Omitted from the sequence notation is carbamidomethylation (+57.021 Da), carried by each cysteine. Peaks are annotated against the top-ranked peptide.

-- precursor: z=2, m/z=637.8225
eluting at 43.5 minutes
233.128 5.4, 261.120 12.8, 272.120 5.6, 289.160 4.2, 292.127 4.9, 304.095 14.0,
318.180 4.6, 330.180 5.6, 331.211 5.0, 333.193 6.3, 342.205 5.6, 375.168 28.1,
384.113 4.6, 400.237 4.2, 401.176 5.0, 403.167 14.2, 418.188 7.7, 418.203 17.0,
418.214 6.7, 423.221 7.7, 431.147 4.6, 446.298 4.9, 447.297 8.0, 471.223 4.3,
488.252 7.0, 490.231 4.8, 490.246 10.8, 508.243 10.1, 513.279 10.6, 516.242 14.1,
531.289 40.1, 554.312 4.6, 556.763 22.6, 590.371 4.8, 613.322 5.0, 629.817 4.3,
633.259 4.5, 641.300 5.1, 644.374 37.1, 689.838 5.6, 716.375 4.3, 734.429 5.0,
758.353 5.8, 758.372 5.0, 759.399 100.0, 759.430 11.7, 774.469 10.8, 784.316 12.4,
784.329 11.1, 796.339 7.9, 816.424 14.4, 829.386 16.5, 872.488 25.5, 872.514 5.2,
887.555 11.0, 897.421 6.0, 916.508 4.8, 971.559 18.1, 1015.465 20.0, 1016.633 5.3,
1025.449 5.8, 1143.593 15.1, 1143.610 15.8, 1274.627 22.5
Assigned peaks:
ion	m/z
y2	289.16
b3	304.10
internal LDL	342.21
a4	375.17
y3-NH3	401.18
b4	403.17
y3	418.20
a5	488.25
y4-H2O	513.28
b5	516.24
y4	531.29
y5	644.37
y6	759.40
y7	872.49
y8	971.56
y10	1143.59
Best match: MGDVLDLLENR (firm)
PTMs: none | Formula: C53H91N15O19S | Matched intensity: 48% | Taxon: Caulobacter vibrioides | Neutral mass: 1273.630 Da | Residues whose order the peaks leave open: G2-D3, N10-R11
Likely also present: AHFDPSEIQLSQLLSVK (3+), giving y4 446.30, y7 774.47, b7 784.33, y8 887.56

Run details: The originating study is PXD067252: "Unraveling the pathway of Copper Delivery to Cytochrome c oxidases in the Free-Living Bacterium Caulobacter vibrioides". Source organism: Caulobacter vibrioides NA1000. Sample conditions: strain: NA1000; material: whole cells. The proteins underwent trypsin digestion. MS used: timsTOF Pro.